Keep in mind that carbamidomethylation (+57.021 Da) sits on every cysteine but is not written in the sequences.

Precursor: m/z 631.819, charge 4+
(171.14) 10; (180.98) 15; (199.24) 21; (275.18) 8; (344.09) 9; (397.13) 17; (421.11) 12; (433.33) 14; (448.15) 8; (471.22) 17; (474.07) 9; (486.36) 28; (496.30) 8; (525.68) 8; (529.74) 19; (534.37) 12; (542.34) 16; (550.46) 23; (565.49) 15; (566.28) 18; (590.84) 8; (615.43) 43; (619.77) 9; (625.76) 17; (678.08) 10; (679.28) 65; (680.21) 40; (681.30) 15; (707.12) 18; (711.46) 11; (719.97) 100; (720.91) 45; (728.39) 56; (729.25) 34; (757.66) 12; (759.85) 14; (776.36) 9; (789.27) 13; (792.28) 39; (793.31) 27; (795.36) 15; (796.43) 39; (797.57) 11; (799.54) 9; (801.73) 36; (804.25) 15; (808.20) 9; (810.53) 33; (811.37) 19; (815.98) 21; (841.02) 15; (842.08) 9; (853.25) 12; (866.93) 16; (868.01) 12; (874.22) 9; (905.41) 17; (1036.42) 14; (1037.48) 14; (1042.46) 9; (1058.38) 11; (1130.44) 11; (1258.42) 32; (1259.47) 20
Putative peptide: SGDHVALGHALAEPTYLLEEM(+15.99)VR
Confidence: confident, 99%
Runners-up: none found
Monoisotopic mass: 2523.2428 Da
Intensity explained: 36%
Bond coverage: 11 of 22
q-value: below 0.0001
Organism: Filifactor alocis
Peak labels:
(171.14) 10 ?; (180.98) 15 ?; (199.24) 21 b4++; (275.18) 8 ?; (344.09) 9 ?; (397.13) 17 b4; (421.11) 12 y3; (433.33) 14 ?; (448.15) 8 ?; (471.22) 17 ?; (474.07) 9 ?; (486.36) 28 b15+++; (496.30) 8 b5; (525.68) 8 ?; (529.74) 19 b11++; (534.37) 12 ?; (542.34) 16 ?; (550.46) 23 ?; (565.49) 15 b12++; (566.28) 18 ?; (590.84) 8 ?; (615.43) 43 ?; (619.77) 9 ?; (625.76) 17 ?; (678.08) 10 ?; (679.28) 65 y5; (680.21) 40 ?; (681.30) 15 ?; (707.12) 18 ?; (711.46) 11 ?; (719.97) 100 b15-H2O++; (720.91) 45 ?; (728.39) 56 ?; (729.25) 34 ?; (757.66) 12 ?; (759.85) 14 ?; (776.36) 9 ?; (789.27) 13 ?; (792.28) 39 y6; (793.31) 27 ?; (795.36) 15 ?; (796.43) 39 ?; (797.57) 11 ?; (799.54) 9 ?; (801.73) 36 ?; (804.25) 15 ?; (808.20) 9 ?; (810.53) 33 b16++; (811.37) 19 ?; (815.98) 21 ?; (841.02) 15 ?; (842.08) 9 ?; (853.25) 12 ?; (866.93) 16 b17++; (868.01) 12 ?; (874.22) 9 b9; (905.41) 17 y7; (1036.42) 14 ?; (1037.48) 14 ?; (1042.46) 9 ?; (1058.38) 11 b11; (1130.44) 11 ?; (1258.42) 32 b13; (1259.47) 20 b13 isotope

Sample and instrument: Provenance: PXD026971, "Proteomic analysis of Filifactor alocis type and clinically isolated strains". Sample species: Filifactor alocis. Peptides were generated by digestion with trypsin. Instrument: Orbitrap Fusion, HCD. MS2 resolution: low (0.5 m/z tolerance).